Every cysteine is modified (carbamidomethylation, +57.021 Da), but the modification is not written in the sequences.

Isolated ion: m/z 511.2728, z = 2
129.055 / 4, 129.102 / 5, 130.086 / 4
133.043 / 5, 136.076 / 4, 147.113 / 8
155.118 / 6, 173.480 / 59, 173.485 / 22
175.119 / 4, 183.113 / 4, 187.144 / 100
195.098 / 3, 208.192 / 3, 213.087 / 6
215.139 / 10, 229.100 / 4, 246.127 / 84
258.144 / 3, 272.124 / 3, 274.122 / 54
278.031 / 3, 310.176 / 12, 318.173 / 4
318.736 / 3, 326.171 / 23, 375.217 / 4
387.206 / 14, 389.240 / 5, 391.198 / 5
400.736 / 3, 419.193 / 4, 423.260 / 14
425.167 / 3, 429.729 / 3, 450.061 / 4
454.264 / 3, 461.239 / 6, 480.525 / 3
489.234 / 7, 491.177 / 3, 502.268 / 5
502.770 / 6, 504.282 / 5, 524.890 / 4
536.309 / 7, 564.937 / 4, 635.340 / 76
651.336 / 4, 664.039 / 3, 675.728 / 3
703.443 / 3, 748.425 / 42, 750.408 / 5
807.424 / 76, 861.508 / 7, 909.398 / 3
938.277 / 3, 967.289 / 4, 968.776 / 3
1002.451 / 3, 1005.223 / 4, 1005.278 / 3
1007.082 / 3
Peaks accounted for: 147.11 [y1+ +K]; 310.18 [y2+ +Y]; 423.26 [y3+ +L]; 635.34 [y5+ +PD]; 318.17 [y5++]; 748.43 [y6+ +I]; 861.51 [y7+ +L]; 274.12 [b2+ +CL]; 387.21 [b3+ +I]; 129.10 [y1-H2O+]; 130.09 [y1-NH3+]; 133.04 [a1+]; 246.13 [a2+]; 502.27 [precursor-H2O++]; 213.09 [internal-PD]; 326.17 [internal-IPD]; 489.23 [internal-PDLY]; 136.08 [immonium Y]; 502.77 [precursor-H2O++ 13C]
Rank 1: CLIPDLYK [very strong]
Calculated mass: 1020.5314 Da; Mass error: -0.3 ppm; Share of listed intensity explained: 47%; Cleavages seen: 6 of 7; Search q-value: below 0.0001; From protein: Dienelactone hydrolase domain-containing protein (CHLRE_06g294000v5, A0A2K3DQG5); Location: 53-60; Order not shown by the fragments: P4-D5
Probable co-eluting peptide: TIGVDFLEK (2+, m/z 511.28): 215.14 [b2+]; 389.24 [y3+]; 536.31 [y4+]; 651.34 [y5+]; 750.41 [y6+]; 807.42 [y7+]

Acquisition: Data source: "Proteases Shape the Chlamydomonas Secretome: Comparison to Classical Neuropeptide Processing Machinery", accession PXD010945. The sample derives from Chlamydomonas reinhardtii. The sample: material: soluble secretome of mating gametes; extract: SDS-PAGE gel slice, tryptic digest. Proteins were digested with trypsin. Acquisition details: instrument Orbitrap Fusion, fragmentation HCD.